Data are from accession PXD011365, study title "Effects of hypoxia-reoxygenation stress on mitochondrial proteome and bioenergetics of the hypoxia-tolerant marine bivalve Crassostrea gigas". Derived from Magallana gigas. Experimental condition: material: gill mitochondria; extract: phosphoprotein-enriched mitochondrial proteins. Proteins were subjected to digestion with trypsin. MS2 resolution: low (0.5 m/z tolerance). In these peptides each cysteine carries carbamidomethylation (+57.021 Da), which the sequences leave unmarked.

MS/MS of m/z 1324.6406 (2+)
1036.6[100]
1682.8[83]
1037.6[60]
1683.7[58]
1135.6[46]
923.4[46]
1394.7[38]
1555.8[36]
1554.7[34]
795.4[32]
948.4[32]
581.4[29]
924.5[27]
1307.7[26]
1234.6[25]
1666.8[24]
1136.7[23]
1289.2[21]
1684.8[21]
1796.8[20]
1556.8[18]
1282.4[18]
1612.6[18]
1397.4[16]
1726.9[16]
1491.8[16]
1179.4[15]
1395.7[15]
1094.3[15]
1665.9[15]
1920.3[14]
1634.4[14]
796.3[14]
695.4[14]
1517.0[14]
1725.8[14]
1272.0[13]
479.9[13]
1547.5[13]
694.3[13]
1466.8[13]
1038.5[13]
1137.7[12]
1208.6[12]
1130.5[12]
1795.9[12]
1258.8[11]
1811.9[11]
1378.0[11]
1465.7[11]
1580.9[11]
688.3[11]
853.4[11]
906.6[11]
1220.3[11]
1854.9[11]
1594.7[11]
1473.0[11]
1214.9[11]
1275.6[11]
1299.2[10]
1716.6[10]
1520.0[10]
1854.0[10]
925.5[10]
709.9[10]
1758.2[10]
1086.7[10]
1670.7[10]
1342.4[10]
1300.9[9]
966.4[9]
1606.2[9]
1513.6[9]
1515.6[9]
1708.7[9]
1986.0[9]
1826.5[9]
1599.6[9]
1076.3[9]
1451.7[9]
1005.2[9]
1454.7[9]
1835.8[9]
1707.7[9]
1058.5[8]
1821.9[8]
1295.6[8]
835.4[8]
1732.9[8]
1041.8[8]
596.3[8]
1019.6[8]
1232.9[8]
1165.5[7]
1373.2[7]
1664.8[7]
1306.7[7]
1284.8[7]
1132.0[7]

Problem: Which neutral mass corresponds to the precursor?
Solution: (m/z − 1.00728) × 2 = 2647.267 Da.

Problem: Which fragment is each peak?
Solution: 1036.6 -> y9 | 1682.8 -> y14 | 1037.6 -> y9 isotope | 1683.7 -> y14 isotope | 1135.6 -> y10 | 923.4 -> y8 | 1394.7 -> y12 | 1555.8 -> y13 isotope | 1554.7 -> y13 | 795.4 -> y7 | 948.4 -> b9-H2O | 581.4 -> y5 | 924.5 -> y8 isotope | 1234.6 -> y11 | 1136.7 -> y10 isotope | 1612.6 -> b14 | 1726.9 -> b15 isotope | 1395.7 -> y12 isotope | 796.3 -> y7 isotope | 1725.8 -> b15 | 694.3 -> y6 | 1795.9 -> y15 | 688.3 -> b7-H2O | 853.4 -> b8 | 1594.7 -> b14-H2O | 966.4 -> b9 | 1513.6 -> b13 | 1835.8 -> b16-H2O | 1707.7 -> b15-H2O | 835.4 -> b8-H2O | 1019.6 -> y9-NH3 | 1664.8 -> y14-H2O

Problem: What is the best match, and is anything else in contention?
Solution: GTVAFDDFIQCCVVLQTLTSAFR
Probability: 99%